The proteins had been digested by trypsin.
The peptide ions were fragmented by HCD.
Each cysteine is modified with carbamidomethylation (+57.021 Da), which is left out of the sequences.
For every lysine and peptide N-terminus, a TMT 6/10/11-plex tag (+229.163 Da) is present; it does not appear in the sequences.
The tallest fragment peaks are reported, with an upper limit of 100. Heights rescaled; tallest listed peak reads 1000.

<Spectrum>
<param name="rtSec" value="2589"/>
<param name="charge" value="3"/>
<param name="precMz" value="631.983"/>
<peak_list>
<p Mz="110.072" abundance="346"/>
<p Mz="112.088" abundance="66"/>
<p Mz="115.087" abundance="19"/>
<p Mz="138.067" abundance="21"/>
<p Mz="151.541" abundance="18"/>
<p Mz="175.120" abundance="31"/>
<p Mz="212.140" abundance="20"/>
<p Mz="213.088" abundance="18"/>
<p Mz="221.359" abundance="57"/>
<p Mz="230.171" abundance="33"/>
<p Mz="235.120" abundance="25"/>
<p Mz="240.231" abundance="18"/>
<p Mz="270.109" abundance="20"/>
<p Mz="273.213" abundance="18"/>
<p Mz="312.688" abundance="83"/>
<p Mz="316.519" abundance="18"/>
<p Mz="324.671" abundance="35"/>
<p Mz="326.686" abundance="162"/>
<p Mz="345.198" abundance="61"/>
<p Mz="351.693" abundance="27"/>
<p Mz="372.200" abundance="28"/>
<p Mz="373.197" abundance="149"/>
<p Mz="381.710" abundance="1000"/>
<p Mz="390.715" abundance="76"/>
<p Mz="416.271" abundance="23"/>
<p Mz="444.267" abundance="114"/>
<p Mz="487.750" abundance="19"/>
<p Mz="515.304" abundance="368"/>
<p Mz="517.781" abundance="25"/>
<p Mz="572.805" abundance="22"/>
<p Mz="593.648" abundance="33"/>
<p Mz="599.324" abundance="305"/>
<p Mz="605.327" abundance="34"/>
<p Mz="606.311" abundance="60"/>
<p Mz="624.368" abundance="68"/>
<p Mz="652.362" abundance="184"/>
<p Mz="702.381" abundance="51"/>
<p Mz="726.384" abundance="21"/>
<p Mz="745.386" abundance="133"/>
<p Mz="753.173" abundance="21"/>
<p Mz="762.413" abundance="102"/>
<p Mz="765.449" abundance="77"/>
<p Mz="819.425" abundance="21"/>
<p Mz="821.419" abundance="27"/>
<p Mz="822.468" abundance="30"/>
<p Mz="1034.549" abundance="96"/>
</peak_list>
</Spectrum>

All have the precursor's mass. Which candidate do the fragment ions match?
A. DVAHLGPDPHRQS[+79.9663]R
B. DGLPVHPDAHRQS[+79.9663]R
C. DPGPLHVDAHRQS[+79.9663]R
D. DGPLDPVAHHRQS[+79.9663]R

Choice A, DVAHLGPDPHRQS[+79.9663]R.

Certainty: 99%
Marked peaks:
mz,ion
175.120,y1 +R
345.198,b1 +D
444.267,b2 +V
515.304,b3 +A
652.362,b4 +H
326.686,b4 2+
765.449,b5 +L
822.468,b6 +G
1034.549,b8 +PD
517.781,b8 2+
372.200,y3-H3PO4
762.413,y6-H3PO4
381.710,y6-H3PO4 2+
487.750,y8-H3PO4 2+
572.805,y10-H3PO4 2+
726.384,y13-H3PO4 2+
416.271,a2
624.368,a4
599.324,precursor-H3PO4 3+
213.088,internal PD
235.120,internal PH
270.109,internal GPD
110.072,Imm-H
112.088,Imm-R-NH3
230.171,tag ion